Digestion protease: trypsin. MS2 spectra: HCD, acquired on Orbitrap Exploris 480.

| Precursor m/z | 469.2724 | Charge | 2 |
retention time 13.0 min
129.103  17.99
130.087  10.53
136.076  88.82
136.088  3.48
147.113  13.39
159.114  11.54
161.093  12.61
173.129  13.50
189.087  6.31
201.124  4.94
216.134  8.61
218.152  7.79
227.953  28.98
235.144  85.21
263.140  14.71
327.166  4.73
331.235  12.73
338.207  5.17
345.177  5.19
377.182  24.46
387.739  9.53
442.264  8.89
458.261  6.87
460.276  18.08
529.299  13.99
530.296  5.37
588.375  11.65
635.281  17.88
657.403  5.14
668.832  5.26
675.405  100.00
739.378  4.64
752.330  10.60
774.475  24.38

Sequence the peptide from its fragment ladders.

A precursor at m/z 469.2724 with charge 2+ means a neutral mass of 936.530 Da.

y ions in order from the C-terminus, measured from water plus a proton (19.018):
y1 147.113: +128.095 = K
y2 218.152: +71.039 = A
y3 331.235: +113.083 = L/I
y4 460.276: +129.041 = E
y5 588.375: +128.099 = K
y6 675.405: +87.030 = S
y7 774.475: +99.070 = V
Beyond the last y ion, up to the whole peptide (MH+): 163.06 = Y

The sequence assigned to this spectrum is YVSKELAK, and its computed mass is 936.528 Da. Note that the steps do not separate L from I.

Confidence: 0.99
Labelled peaks:
129.103  y1-H2O
130.087  y1-NH3
136.076  immonium Y
147.113  y1
201.124  y2-NH3
216.134  int. SK
218.152  y2
235.144  a2
263.140  b2
327.166  int. SKE-H2O
331.235  y3
338.207  y6++
345.177  int. SKE
387.739  y7++
442.264  y4-H2O
458.261  int. SKEL
460.276  y4
588.375  y5
675.405  y6
774.475  y7